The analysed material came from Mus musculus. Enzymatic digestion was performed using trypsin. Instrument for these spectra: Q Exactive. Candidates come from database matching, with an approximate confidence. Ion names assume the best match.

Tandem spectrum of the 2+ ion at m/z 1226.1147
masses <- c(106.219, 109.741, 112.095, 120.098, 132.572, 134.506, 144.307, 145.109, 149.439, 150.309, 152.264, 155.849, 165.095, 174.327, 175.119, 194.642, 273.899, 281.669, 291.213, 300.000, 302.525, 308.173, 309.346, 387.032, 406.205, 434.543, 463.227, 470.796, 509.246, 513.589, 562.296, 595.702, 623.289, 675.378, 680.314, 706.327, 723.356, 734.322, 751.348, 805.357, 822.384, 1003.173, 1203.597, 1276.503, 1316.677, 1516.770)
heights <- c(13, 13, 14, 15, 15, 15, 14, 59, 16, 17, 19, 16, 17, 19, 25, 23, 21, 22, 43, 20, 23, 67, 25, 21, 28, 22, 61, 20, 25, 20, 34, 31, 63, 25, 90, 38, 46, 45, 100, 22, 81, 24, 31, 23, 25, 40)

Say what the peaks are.
y1 at 175.12; y4 at 406.21; y5 at 463.23; y6 at 562.30; y7 at 675.38; y12 at 1203.60; y13 at 1316.68; y14²⁺ at 723.36; y15 at 1516.77; b1 at 308.17; b3 at 509.25; b4 at 623.29; b5 at 680.31; b6 at 751.35; b7 at 822.38; b6-NH3 at 734.32; b7-NH3 at 805.36; whole tag at 145.11

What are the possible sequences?
[iTRAQ4plex]-YSNNGAALAELEEQAALVGSGSR (confidence 0.99)

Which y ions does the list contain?
y1, y4, y5, y6, y7, y12, y13, y14 and y15.